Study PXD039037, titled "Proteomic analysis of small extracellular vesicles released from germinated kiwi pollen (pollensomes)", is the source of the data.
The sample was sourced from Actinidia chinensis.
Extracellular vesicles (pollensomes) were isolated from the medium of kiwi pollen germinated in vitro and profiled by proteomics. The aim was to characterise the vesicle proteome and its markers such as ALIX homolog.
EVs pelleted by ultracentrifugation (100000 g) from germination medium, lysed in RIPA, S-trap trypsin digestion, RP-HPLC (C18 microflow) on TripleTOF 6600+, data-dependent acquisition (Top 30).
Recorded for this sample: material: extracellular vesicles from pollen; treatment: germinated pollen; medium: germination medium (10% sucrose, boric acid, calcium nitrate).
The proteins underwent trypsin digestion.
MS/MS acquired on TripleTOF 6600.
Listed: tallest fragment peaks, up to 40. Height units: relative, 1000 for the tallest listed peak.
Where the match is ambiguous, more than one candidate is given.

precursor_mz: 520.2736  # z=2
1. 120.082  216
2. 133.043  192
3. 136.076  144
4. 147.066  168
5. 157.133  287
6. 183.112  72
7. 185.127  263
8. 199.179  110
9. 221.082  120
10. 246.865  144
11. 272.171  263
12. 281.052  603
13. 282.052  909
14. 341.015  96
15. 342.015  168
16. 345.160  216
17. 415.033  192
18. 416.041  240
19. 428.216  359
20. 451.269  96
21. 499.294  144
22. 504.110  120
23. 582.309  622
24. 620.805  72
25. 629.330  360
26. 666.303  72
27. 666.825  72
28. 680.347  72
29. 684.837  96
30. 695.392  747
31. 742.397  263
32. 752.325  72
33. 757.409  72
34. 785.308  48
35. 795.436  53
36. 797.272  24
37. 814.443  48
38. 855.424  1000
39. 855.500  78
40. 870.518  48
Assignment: ALC[Carbamidomethyl]LMYLR (0.99)
Molecular formula: C46H78N12O11S2; Mass error: -2.7 ppm; Protein's organism: Actinidia chinensis; Neutral mass: 1038.533 Da
Ion assignments: y3 = 451.269, y4 = 582.309, y5 = 695.392, y6 = 855.424, y6 2+ = 428.216, b2 = 185.127, b3 = 345.160, a2 = 157.133, imm(C(cam)) = 133.043, imm(Y) = 136.076